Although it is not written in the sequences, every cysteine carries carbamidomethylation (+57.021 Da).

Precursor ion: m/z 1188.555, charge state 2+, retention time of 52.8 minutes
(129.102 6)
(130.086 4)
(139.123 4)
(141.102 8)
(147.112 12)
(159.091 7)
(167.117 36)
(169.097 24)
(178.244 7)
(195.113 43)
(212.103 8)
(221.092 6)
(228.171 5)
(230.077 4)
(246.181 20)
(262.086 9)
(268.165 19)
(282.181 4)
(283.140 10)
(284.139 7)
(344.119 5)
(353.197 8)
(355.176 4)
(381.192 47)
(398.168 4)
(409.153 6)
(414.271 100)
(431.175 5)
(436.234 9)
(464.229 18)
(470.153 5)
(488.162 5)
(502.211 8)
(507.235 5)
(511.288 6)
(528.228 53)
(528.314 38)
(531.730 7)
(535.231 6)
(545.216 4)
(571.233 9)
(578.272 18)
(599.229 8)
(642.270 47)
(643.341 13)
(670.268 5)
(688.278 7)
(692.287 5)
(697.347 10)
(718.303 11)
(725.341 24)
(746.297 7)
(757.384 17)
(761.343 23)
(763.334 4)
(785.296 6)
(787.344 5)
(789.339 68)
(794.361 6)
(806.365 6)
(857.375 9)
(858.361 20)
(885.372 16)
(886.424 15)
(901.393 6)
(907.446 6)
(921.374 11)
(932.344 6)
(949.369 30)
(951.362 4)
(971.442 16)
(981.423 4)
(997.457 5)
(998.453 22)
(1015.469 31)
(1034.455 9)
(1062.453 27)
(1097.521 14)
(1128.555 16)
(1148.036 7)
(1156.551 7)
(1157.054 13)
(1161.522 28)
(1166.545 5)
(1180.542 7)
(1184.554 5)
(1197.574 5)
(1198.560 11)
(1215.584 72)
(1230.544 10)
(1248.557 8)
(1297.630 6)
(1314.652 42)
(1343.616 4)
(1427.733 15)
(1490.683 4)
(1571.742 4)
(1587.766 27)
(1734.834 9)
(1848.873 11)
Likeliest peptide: PAWM[+15.9949]NFCIVNLEENNNPAVK (confidence 0.90)
Formula: C104H158N28O32S2 | Calculated monoisotopic mass: 2375.1038 Da | Matched intensity: 18% | Bond coverage: 7 of 19 | Protein match: RagB/SusD family nutrient uptake outer membrane protein (CTM62_06680, A0A2D3L7L3) | Residues: 505-524 | Observed mass: 2375.095 Da | Residues the ladder does not order: P1-A2, N5-N15, P17-A18
Fragment matches: y1-H2O 129.102; y1-NH3 130.086; a2 141.102; y1 147.112; imm(W) 159.091; b2 169.097; y2-H2O 228.171; y2 246.181; b3 355.176; y4 414.271; b4 502.211; y5-NH3 511.288; y5 528.314; b5-NH3 599.229; b6-NH3 746.297; y9-NH3 997.457

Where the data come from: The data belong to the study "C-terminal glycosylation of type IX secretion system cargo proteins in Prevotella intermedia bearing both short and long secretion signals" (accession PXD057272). The sample was sourced from Prevotella intermedia ATCC 25611 = DSM 20706. The sample: strain: ATCC 25611; medium: brain-heart infusion and tryptic soy broth with hemin, vitamin K and cysteine; time: 24 h growth. The proteins had been digested by trypsin. Measurements were performed with Orbitrap Fusion Lumos as the instrument.